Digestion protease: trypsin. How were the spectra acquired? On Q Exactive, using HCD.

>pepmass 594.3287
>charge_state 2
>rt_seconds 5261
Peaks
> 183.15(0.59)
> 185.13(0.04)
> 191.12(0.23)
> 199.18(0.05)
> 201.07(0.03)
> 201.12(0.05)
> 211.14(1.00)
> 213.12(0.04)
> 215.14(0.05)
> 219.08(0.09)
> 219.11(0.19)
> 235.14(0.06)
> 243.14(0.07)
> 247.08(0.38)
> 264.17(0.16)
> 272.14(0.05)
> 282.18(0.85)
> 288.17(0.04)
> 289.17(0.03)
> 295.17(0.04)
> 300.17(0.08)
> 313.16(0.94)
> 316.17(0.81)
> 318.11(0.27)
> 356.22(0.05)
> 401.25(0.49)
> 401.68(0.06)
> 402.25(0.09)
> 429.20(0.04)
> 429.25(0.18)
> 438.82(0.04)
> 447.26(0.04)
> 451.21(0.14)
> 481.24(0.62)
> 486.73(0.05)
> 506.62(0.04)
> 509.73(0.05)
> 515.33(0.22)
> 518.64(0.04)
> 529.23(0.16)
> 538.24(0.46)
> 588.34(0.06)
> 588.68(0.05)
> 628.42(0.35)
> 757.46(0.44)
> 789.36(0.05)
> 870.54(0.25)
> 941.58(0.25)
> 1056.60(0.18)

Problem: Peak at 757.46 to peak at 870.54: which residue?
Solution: The gap comes to 113.08. The residue that fits is leucine or isoleucine (L/I), residue mass 113.08.

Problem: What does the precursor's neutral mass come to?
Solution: The neutral mass is 1186.643 Da, from (m/z − 1.00728) × 2.

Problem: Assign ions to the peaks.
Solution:
219.08,a2
247.08,b2
272.14,y2-NH3
289.17,y2
318.11,b3
356.22,internal LEL
402.25,y3
429.20,internal DALE
515.33,y4
628.42,y5
757.46,y6
870.54,y7
941.58,y8
1056.60,y9

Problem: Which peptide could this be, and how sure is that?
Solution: MDALELLINR, high

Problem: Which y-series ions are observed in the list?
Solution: y2, y3, y4, y5, y6, y7, y8 and y9.

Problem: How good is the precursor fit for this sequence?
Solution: The deviation from the calculated m/z of 594.3263 is +4.1 ppm.

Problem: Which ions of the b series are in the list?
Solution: b2 and b3.

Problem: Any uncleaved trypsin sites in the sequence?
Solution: The peptide contains none.